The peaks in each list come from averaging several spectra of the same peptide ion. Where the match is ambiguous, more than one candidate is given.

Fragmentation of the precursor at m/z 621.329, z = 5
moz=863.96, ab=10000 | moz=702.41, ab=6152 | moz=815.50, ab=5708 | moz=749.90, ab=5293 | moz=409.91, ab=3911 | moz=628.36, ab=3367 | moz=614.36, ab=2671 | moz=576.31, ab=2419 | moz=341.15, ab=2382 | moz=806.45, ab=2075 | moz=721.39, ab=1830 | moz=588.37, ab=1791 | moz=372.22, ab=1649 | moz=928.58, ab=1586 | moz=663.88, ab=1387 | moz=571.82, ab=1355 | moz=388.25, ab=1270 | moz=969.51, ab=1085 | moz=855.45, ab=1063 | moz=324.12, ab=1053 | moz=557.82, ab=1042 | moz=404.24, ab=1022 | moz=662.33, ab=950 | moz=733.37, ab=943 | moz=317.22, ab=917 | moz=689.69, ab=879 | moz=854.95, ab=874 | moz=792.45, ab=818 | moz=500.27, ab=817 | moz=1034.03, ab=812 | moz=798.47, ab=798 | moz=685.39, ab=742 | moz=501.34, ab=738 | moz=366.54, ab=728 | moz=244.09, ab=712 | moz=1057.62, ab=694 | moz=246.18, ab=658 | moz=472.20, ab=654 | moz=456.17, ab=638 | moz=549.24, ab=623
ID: KLQQYREM[Oxidation]LIAD[Carboxy]GIDPNELLNSLAAVK
ID confidence: probable
Alternative assignments: nothing close
Modified residues: oxidation on M8 and carboxylation on D12; Calculated mass: 3101.6067 Da; Intensity explained: 32%; Backbone bonds with an ion: 9 of 26; Protein match: DNA-binding protein H-NS (hns, P0ACF8); Position in protein: 57-83
Marked peaks:
moz=863.96, ab=10000, ion=? | moz=702.41, ab=6152, ion=y7 | moz=815.50, ab=5708, ion=y8 | moz=749.90, ab=5293, ion=? | moz=409.91, ab=3911, ion=? | moz=628.36, ab=3367, ion=? | moz=614.36, ab=2671, ion=? | moz=576.31, ab=2419, ion=? | moz=341.15, ab=2382, ion=int PNE | moz=806.45, ab=2075, ion=? | moz=721.39, ab=1830, ion=? | moz=588.37, ab=1791, ion=y6 | moz=372.22, ab=1649, ion=? | moz=928.58, ab=1586, ion=y9 | moz=663.88, ab=1387, ion=? | moz=571.82, ab=1355, ion=? | moz=388.25, ab=1270, ion=y4 | moz=969.51, ab=1085, ion=? | moz=855.45, ab=1063, ion=? | moz=324.12, ab=1053, ion=? | moz=557.82, ab=1042, ion=? | moz=404.24, ab=1022, ion=? | moz=662.33, ab=950, ion=? | moz=733.37, ab=943, ion=? | moz=317.22, ab=917, ion=y3 | moz=689.69, ab=879, ion=? | moz=854.95, ab=874, ion=? | moz=792.45, ab=818, ion=? | moz=500.27, ab=817, ion=? | moz=1034.03, ab=812, ion=? | moz=798.47, ab=798, ion=y8-17 | moz=685.39, ab=742, ion=y7-17 | moz=501.34, ab=738, ion=y5 | moz=366.54, ab=728, ion=? | moz=244.09, ab=712, ion=? | moz=1057.62, ab=694, ion=y10 | moz=246.18, ab=658, ion=y2 | moz=472.20, ab=654, ion=? | moz=456.17, ab=638, ion=int DPNE | moz=549.24, ab=623, ion=?

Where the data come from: Organism of origin: Escherichia coli. Ion dissociation was performed by HCD.